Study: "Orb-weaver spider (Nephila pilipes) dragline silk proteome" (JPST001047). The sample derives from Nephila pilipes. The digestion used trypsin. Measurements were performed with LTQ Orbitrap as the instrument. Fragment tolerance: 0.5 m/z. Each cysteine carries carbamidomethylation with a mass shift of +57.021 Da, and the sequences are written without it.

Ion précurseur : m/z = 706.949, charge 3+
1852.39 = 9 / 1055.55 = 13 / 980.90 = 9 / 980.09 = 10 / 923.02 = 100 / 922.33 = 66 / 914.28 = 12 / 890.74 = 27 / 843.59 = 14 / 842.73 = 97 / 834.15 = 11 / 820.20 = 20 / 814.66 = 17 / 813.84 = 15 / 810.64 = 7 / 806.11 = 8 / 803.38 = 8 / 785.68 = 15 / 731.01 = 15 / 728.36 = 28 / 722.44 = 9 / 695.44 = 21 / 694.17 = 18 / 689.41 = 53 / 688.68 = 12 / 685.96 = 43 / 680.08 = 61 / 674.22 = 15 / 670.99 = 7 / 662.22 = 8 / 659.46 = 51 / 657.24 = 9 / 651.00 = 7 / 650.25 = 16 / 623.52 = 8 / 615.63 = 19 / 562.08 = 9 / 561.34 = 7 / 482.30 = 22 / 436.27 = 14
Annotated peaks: 659.46 y5; 1055.55 y10; 650.25 y12^2; 728.36 y13^2; 785.68 y14^2; 813.84 y15^2; 842.73 y16^2; 922.33 y17^2; 615.63 y17^3; 980.09 y18^2; 436.27 b3; 820.20 b7; 561.34 b10^2; 695.44 b13^2; 731.01 b14^2; 803.38 b7-17
Leading candidate: CDCGGNRPM[Oxidation]GN[Ammonia-loss]NGAPCNIR
Confidence: 30%
Competing matches: CDCGGNRPM[Oxidation]GNN[Ammonia-loss]GAPCNIR (confidence 30%); CDCGGNRP[Oxidation]MGN[Ammonia-loss]NGAPCNIR (confidence 10%); other (confidence 30%)